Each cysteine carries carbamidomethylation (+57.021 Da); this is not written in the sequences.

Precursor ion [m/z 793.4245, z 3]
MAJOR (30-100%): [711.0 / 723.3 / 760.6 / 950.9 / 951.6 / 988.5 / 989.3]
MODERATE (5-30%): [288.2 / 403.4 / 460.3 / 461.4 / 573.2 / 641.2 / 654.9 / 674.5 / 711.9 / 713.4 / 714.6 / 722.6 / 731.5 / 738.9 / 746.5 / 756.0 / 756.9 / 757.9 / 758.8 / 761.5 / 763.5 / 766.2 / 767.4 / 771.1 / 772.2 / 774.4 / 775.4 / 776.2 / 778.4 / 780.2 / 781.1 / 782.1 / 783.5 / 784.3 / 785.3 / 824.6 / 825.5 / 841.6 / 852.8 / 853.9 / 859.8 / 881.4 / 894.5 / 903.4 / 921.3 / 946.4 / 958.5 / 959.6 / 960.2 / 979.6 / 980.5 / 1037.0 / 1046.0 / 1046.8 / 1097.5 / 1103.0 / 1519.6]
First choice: FFPAM[+15.9949]EALREVLVQGTIGDLR, confident
PTMs: oxidation on M5 | Theoretical neutral mass: 2377.2464 Da | Precursor error: +2.2 ppm | Explained intensity: 43% | Cleavages seen: 10 of 20
Peak annotations:
m/z 760.6: b13^2
m/z 988.5: b18^2
m/z 711.0: b12^2
m/z 403.4: y3
m/z 1103.0: b20^2
m/z 731.5: y7
m/z 824.6: b14^2
m/z 460.3: y4
m/z 785.3: y14^2
m/z 859.8: y8
m/z 903.4: b16^2
m/z 288.2: y2
m/z 713.4: y7-H2O
m/z 1046.0: b19^2
m/z 960.2: b17^2
m/z 979.6: b18-H2O^2
m/z 674.5: y6
m/z 894.5: b16-H2O^2
m/z 841.6: y8-H2O
m/z 852.8: b15^2
m/z 461.4: y4 13C
m/z 714.6: y7-H2O 13C

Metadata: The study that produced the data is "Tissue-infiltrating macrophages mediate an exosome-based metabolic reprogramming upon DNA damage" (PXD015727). Derived from Mus musculus. Sample conditions: run type: fraction series; material: bone marrow-derived macrophage conditioned medium; medium: serum-free medium; time: 24 hours culture; extract: SDS-PAGE gel slices, in-gel trypsin digest. The protease here was trypsin. Spectrometer: LTQ Orbitrap. Fragment m/z values are accurate only to about 0.5.